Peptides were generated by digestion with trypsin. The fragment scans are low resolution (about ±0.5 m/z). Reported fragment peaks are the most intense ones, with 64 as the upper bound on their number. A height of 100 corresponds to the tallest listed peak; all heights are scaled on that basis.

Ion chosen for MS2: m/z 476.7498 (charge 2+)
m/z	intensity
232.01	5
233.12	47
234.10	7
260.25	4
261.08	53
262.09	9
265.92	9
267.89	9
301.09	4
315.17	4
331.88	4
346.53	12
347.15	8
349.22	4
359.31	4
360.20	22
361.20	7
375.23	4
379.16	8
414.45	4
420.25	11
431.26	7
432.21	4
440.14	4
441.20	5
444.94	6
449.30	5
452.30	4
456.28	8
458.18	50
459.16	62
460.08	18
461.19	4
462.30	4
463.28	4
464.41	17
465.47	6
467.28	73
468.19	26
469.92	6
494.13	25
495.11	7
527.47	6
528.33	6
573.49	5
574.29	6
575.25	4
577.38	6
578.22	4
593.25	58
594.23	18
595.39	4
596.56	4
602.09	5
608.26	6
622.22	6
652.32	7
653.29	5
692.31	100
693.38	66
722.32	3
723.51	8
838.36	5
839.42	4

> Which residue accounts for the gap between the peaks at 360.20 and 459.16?
Delta = 98.96; match: valine (V) (residue mass 99.07).

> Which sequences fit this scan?
LFVVDM(ox)GR - confident, 99%

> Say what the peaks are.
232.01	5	y2
233.12	47	a2
234.10	7	unknown
260.25	4	unknown
261.08	53	b2
262.09	9	unknown
265.92	9	unknown
267.89	9	unknown
301.09	4	unknown
315.17	4	unknown
331.88	4	unknown
346.53	12	y6^2+
347.15	8	unknown
349.22	4	unknown
359.31	4	unknown
360.20	22	b3
361.20	7	unknown
375.23	4	unknown
379.16	8	y3
414.45	4	unknown
420.25	11	y7^2+
431.26	7	a4
432.21	4	unknown
440.14	4	unknown
441.20	5	b4-H2O
444.94	6	unknown
449.30	5	unknown
452.30	4	unknown
456.28	8	unknown
458.18	50	unknown
459.16	62	b4
460.08	18	b4 13C
461.19	4	unknown
462.30	4	unknown
463.28	4	unknown
464.41	17	unknown
465.47	6	unknown
467.28	73	p-H2O^2+
468.19	26	unknown
469.92	6	unknown
494.13	25	y4
495.11	7	y4 13C
527.47	6	unknown
528.33	6	unknown
573.49	5	unknown
574.29	6	b5
575.25	4	unknown
577.38	6	unknown
578.22	4	unknown
593.25	58	y5
594.23	18	y5 13C
595.39	4	unknown
596.56	4	unknown
602.09	5	unknown
608.26	6	unknown
622.22	6	unknown
652.32	7	unknown
653.29	5	unknown
692.31	100	y6
693.38	66	unknown
722.32	3	unknown
723.51	8	unknown
838.36	5	unknown
839.42	4	unknown